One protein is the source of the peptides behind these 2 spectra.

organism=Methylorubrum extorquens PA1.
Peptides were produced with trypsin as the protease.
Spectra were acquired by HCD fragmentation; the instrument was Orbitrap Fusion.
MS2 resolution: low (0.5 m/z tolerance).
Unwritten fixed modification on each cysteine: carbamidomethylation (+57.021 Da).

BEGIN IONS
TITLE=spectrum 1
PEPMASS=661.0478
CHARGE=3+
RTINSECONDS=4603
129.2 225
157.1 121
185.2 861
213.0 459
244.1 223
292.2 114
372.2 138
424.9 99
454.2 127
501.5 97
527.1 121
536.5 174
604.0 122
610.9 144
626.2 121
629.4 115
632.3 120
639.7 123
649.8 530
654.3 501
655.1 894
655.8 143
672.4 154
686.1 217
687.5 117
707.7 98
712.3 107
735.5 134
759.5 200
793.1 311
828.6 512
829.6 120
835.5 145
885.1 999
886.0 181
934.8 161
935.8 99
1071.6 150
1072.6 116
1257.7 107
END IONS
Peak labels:
y2: 244.1
y3: 372.2
y7: 835.5
y9: 1071.6
y9^2+: 536.5
y10: 1257.7
y11^2+: 686.1
y12^2+: 735.5
y13^2+: 793.1
y14^2+: 828.6
y15^2+: 885.1
y16^2+: 934.8
b2: 213.0
y1-H2O: 129.2
a2: 185.2
parent-H2O^3+: 655.1
y9 isotope: 1072.6
Possible peptides:
1) LVLADVLWHVQATYKPK	99%

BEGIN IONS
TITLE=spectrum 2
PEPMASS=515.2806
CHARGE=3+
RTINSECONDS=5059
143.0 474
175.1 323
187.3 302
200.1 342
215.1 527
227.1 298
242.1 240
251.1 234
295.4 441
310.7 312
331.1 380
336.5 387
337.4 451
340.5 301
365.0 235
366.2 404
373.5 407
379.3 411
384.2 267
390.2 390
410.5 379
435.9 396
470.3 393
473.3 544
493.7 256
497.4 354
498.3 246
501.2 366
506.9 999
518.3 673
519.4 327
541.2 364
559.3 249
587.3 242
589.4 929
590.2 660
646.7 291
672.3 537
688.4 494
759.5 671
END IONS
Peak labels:
y1: 175.1
y4: 390.2
y5: 518.3
y6: 589.4
y7: 688.4
y8: 759.5
y10^2+: 493.7
b6: 559.3
b7: 672.3
b6-H2O: 541.2
b8-H2O^2+: 384.2
a2: 215.1
Possible peptides:
1) EIGMGALLAVAQGSAR	99%

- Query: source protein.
  Probable cytosol aminopeptidase (pepA, A9VXD6).

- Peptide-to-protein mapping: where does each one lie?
  EIGMGALLAVAQGSAR (223-238), LVLADVLWHVQATYKPK (350-366).

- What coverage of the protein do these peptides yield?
  The peptides cover 33 of the 497 residues, i.e. 7%.